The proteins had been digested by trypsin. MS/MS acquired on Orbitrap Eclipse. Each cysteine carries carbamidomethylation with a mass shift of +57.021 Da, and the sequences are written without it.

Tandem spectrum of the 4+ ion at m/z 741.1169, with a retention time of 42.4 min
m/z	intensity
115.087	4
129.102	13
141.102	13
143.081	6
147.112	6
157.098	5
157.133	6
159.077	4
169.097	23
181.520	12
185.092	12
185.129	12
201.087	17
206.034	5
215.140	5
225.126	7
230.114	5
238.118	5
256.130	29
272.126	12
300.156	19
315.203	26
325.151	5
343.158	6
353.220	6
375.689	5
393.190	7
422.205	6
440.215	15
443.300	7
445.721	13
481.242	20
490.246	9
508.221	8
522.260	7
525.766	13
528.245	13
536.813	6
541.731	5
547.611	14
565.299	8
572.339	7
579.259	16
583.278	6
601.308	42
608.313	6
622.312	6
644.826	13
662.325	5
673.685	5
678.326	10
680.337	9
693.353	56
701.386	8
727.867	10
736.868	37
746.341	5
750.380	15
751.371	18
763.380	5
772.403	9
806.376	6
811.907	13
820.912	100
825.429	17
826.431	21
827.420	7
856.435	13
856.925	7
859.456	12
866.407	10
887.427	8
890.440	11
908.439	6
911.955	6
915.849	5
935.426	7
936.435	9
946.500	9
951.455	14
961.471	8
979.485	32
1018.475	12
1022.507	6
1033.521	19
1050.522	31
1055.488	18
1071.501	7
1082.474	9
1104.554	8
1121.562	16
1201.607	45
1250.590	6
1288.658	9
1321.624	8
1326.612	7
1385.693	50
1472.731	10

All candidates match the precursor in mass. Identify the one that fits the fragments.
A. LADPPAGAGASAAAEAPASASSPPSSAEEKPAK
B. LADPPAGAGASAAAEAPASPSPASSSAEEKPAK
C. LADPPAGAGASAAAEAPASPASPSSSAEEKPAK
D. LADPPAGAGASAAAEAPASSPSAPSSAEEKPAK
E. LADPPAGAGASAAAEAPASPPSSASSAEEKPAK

B

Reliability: 0.99
Annotation: 820.91 [y17^2] | 693.35 [b8] | 1385.69 [y14] | 1201.61 [y12] | 601.31 [y12^2] | 736.87 [y15^2] | 979.49 [b12] | 1050.52 [b13] | 256.13 [int PAS] | 315.20 [y3] | 169.10 [int PA] | 300.16 [b3] | 1033.52 [y10] | 201.09 [int AE] | 1121.56 [b14] | 440.22 [int PASPS] | 750.38 [b9] | 547.61 [y17^3] | 644.83 [y13^2] | 141.10 [int PA-CO] | 811.91 [y17-H2O^2] | 856.44 [y18^2] | 129.10 [y1-H2O] | 272.13 [int AAE] | 185.09 [int SP] | 859.46 [y8] | 185.13 [b2] | 890.44 [b11-H2O] | 1472.73 [y15] | 727.87 [y15-H2O^2] | 1288.66 [y13] | 946.50 [y9] | 961.47 [b12-H2O] | 1321.62 [b16] | 565.30 [b6] | 701.39 [y6] | 1104.55 [y11] | 572.34 [y5] | 443.30 [y4] | 147.11 [y1] | 1250.59 [b15] | 622.31 [b7] | 908.44 [b11] | 157.13 [a2] | 911.96 [y19-H2O^2] | 143.08 [int AA] | 763.38 [y16-H2O^2] | 157.10 [int SP-CO] | 238.12 [int PAS-H2O] | 230.11 [int ASA] | 159.08 [int AS] | 115.09 [int AA-CO]